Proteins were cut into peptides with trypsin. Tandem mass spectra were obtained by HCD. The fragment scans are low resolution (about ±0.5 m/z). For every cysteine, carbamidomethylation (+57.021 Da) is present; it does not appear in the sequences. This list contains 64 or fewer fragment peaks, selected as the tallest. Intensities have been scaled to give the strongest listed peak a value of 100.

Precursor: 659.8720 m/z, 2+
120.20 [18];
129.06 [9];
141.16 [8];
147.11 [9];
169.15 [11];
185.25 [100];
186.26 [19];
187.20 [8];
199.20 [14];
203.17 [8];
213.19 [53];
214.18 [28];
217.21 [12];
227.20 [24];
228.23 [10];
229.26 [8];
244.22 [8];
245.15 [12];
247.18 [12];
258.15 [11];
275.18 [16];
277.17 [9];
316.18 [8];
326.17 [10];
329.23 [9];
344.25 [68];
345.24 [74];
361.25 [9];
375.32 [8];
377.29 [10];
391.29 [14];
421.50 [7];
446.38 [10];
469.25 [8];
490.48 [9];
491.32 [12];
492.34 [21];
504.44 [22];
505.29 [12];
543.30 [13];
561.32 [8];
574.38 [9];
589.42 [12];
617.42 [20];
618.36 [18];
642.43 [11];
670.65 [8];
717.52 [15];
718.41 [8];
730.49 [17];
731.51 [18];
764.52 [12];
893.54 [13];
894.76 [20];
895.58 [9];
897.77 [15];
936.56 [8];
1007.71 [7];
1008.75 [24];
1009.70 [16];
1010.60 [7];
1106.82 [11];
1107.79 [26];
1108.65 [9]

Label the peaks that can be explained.
y1 = 147.11; a2 = 185.25; b2 = 213.19; y2 = 275.18; y4 or y8 2+ = 504.44; b5 = 589.42; y5 = 617.42; y6 = 730.49; y7 = 893.54; y8 = 1007.71

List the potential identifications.
1. LVVNYIINDQK (confidence 0.99)